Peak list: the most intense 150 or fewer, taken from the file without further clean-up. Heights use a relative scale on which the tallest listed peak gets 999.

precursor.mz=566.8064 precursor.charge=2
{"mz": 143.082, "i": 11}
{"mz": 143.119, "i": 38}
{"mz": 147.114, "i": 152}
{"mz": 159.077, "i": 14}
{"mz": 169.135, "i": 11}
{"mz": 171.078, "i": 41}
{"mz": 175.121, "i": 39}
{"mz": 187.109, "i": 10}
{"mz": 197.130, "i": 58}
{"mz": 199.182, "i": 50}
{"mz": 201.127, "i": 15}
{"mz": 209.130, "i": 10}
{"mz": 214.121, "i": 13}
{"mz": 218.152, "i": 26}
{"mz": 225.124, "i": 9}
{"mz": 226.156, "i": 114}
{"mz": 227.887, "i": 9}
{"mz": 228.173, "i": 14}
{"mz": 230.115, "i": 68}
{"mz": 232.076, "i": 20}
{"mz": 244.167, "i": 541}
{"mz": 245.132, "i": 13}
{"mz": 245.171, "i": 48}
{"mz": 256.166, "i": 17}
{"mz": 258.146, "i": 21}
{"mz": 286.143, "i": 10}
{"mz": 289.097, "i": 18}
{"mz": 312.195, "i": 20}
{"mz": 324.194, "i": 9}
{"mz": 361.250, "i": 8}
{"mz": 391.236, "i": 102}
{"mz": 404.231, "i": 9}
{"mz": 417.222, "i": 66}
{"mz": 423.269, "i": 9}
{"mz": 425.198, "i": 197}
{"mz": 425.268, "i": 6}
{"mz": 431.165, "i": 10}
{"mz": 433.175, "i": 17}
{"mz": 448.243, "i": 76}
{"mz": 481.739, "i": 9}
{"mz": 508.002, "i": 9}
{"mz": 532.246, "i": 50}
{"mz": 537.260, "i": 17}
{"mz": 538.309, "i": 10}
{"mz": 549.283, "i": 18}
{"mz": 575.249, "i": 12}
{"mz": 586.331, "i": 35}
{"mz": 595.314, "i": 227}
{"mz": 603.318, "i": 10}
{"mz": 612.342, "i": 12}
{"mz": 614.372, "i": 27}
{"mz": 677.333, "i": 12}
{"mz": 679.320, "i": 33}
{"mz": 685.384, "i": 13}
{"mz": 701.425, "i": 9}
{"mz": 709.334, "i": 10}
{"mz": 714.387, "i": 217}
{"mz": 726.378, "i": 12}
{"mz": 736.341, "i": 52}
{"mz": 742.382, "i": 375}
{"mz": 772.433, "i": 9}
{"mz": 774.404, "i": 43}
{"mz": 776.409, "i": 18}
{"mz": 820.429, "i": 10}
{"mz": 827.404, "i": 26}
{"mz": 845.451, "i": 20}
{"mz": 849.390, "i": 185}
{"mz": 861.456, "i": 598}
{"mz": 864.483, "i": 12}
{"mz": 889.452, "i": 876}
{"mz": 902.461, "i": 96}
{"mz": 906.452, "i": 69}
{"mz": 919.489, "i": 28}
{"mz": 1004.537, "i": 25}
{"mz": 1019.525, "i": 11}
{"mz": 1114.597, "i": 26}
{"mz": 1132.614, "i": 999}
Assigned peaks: 147.114 y1, 226.156 y2-H2O, 244.167 y2, 245.132 int. FP, 245.171 y2 iso1, 391.236 y3, 448.243 b3, 538.309 y4, 595.314 b4, 714.387 a5, 742.382 b5, 861.456 a6, 889.452 b6, 902.461 y7-NH3, 919.489 y7, 1132.614 precursor
Putative IDs:
* (+57.02)-RPHFFFPK [85%]
* other [15%]
Elemental formula: C57H77N15O10 | Mass error: +0.4 ppm | Explained intensity: 73% | Observed mass: 1131.598 Da | Order taken from the database: P2-H3

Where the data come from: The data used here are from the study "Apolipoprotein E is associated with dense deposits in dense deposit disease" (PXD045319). The origin of the sample is Homo sapiens. Sample conditions: material: laser-microdissected glomeruli (FFPE kidney biopsy); clinical group: dense deposit disease. Protease for the digest: trypsin.